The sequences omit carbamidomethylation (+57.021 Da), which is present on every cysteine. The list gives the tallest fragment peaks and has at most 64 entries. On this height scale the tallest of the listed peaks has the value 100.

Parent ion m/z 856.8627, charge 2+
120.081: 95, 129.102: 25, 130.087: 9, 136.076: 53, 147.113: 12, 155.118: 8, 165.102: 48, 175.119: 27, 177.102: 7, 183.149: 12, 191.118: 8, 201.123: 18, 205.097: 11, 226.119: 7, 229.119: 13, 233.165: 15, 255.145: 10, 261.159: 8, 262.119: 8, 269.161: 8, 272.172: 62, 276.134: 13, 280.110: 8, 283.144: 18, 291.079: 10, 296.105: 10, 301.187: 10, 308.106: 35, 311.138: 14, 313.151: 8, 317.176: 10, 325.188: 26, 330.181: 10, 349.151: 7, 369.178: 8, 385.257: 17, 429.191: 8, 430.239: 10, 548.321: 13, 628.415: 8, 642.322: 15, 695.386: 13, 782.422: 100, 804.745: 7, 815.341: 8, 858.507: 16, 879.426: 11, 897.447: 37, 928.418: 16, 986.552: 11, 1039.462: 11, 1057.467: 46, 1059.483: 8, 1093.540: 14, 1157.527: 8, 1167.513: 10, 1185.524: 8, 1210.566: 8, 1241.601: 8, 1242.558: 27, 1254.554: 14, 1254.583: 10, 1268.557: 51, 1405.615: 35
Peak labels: 175.119 = y1; 272.172 = y2; 385.257 = y3; 548.321 = y4; 695.386 = y5; 782.422 = y6; 897.447 = y7; 1057.467 = y8; 1185.524 = y9; 1242.558 = y10; 1405.615 = y11; 308.106 = b2; 255.145 = y2-NH3; 879.426 = y7-H2O; 1039.462 = y8-H2O; 1167.513 = y9-H2O; 280.110 = a2; 283.144 = internal FY-CO; 311.138 = internal FY; 349.151 = internal YGQ; 120.081 = imm. F; 136.076 = imm. Y
Shortlist: {"FCYGQCN(deam)SFYIPR": "99%"}
Elemental formula: C77H105N19O22S2
Theoretical neutral mass: 1711.7123 Da

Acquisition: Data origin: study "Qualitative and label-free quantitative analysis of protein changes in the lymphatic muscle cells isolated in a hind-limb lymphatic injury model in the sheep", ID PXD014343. The origin of the sample is Ovis aries. Proteins were subjected to digestion with trypsin. Source instrument: Q Exactive.